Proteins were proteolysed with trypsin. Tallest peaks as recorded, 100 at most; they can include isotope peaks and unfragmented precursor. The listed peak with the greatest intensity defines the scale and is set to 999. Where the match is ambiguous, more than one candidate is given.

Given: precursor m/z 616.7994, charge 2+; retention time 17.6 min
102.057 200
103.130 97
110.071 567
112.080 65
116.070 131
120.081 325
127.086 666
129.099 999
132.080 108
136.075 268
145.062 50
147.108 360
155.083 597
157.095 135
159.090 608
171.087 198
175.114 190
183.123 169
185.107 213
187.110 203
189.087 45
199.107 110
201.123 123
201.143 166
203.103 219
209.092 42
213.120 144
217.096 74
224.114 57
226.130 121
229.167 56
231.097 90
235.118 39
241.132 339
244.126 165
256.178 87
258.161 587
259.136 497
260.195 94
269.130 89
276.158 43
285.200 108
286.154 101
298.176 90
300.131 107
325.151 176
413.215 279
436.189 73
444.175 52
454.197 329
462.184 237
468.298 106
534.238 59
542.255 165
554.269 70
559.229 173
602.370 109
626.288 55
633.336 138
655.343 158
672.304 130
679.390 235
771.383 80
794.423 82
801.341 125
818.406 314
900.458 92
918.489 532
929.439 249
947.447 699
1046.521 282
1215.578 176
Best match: WVEYLEHEK 0.99
PTMs: none
Elemental formula: C58H81N13O17
Calculated monoisotopic mass: 1231.5873 Da
Error: -2.5 ppm
Share of listed intensity explained: 30%
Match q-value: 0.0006
Precursor neutral mass: 1231.584 Da
Residues whose order the peaks leave open: E8-K9
Fragment ions:
E immonium	102.057
H immonium	110.071
Y immonium	136.075
W immonium	159.090
a2	258.161
y2	276.158
b2	286.154
y3	413.215
y4	542.255
y5	655.343
y6	818.406
y7-H2O	929.439
y7	947.447
y8	1046.521